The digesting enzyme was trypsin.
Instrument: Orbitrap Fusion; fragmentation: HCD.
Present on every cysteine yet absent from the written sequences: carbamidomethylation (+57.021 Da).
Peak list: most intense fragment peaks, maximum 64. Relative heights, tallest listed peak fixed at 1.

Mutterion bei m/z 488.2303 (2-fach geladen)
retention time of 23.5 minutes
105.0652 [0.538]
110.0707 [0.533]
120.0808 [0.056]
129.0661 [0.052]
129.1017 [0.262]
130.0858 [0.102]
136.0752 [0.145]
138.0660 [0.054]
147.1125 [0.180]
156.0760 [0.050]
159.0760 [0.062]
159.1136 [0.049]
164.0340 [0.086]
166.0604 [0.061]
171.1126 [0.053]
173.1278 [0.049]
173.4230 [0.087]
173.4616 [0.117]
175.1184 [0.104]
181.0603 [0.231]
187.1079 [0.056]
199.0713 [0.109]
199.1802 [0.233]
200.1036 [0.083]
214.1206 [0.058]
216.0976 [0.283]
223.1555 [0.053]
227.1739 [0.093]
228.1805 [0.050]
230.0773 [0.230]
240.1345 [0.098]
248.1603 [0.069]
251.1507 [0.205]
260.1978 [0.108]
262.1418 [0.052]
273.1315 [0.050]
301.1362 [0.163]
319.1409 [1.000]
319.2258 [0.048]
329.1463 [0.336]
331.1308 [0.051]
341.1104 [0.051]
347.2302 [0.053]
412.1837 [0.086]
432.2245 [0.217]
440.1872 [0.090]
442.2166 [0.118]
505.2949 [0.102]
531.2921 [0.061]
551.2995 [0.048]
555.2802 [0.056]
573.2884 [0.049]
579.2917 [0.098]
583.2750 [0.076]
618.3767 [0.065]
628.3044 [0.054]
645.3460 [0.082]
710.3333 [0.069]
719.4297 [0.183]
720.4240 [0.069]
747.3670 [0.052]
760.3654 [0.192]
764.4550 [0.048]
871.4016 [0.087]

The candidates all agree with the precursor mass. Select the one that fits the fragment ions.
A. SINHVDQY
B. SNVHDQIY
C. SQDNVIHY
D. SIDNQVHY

The answer is C.

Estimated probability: 98%
Assigned peaks: {"110.0707": "imm(H)", "136.0752": "imm(Y)", "199.0713": "b2-NH3+", "216.0976": "b2+", "319.1409": "y2+", "329.1463": "int. DNV", "331.1308": "b3+", "432.2245": "y3+", "531.2921": "y4+", "628.3044": "y5-NH3+", "645.3460": "y5+", "760.3654": "y6+", "871.4016": "y7-NH3+"}